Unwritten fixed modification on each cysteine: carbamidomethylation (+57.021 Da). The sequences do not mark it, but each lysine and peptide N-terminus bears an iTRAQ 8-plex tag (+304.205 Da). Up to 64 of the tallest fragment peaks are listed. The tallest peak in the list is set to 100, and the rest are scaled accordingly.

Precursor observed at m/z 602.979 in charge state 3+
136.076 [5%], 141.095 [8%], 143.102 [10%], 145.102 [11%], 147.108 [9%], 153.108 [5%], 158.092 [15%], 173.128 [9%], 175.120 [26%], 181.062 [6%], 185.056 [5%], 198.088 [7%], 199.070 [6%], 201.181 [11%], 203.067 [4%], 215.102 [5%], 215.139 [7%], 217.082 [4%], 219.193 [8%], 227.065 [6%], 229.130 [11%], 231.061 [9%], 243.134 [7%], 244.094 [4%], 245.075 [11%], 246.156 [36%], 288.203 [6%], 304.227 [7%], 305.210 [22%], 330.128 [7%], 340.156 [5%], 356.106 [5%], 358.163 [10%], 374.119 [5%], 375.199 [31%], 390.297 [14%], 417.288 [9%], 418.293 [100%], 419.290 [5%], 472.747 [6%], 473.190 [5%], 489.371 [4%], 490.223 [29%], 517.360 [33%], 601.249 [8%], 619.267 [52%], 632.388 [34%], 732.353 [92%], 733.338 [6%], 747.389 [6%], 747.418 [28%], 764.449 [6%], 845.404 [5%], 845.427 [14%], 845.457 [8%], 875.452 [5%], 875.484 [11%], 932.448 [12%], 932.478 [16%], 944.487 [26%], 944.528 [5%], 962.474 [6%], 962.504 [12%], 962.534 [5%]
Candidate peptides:
* IVDDQSILEDEAR [0.99]
PTMs: only the fixed ones
Molecular formula: C69[13C]7H127N20[15N]O29
Intensity explained: 78%
Bond coverage: 12 of 12
Precursor neutral mass: 1805.915 Da
Peaks accounted for:
136.076 [5%] ?, 141.095 [8%] ?, 143.102 [10%] ?, 145.102 [11%] ?, 147.108 [9%] ?, 153.108 [5%] ?, 158.092 [15%] y1-NH3, 173.128 [9%] ?, 175.120 [26%] y1, 181.062 [6%] ?, 185.056 [5%] ?, 198.088 [7%] ?, 199.070 [6%] ?, 201.181 [11%] ?, 203.067 [4%] int DD-CO, 215.102 [5%] int VD, 215.139 [7%] int LE-CO, 217.082 [4%] int ED-CO, 219.193 [8%] ?, 227.065 [6%] int ED-H2O, 229.130 [11%] y2-NH3, 231.061 [9%] int DD, 243.134 [7%] int LE, 244.094 [4%] int DQ, 245.075 [11%] int ED, 246.156 [36%] y2, 288.203 [6%] ?, 304.227 [7%] ?, 305.210 [22%] intact tag, 330.128 [7%] int VDD, 340.156 [5%] ?, 356.106 [5%] int EDE-H2O, 358.163 [10%] y6-NH3^2, 374.119 [5%] int EDE, 375.199 [31%] y3, 390.297 [14%] a1, 417.288 [9%] ?, 418.293 [100%] b1, 419.290 [5%] ?, 472.747 [6%] ?, 473.190 [5%] y4-NH3, 489.371 [4%] a2, 490.223 [29%] y4, 517.360 [33%] b2, 601.249 [8%] y5-H2O, 619.267 [52%] y5, 632.388 [34%] b3, 732.353 [92%] y6, 733.338 [6%] ?, 747.389 [6%] ?, 747.418 [28%] b4, 764.449 [6%] ?, 845.404 [5%] ?, 845.427 [14%] y7, 845.457 [8%] ?, 875.452 [5%] ?, 875.484 [11%] b5, 932.448 [12%] ?, 932.478 [16%] y8, 944.487 [26%] b6-H2O, 944.528 [5%] ?, 962.474 [6%] ?, 962.504 [12%] b6, 962.534 [5%] ?

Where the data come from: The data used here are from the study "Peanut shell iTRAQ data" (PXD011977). The material is from Arachis hypogaea. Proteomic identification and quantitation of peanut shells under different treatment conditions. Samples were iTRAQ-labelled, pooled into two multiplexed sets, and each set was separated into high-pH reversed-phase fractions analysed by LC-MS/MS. Sample conditions: run type: fraction series; material: shell; extract: high-pH reversed-phase peptide fraction; itraq channels: mixed treatment conditions. Digestion enzyme: trypsin. Tandem mass spectra were obtained on TripleTOF 5600.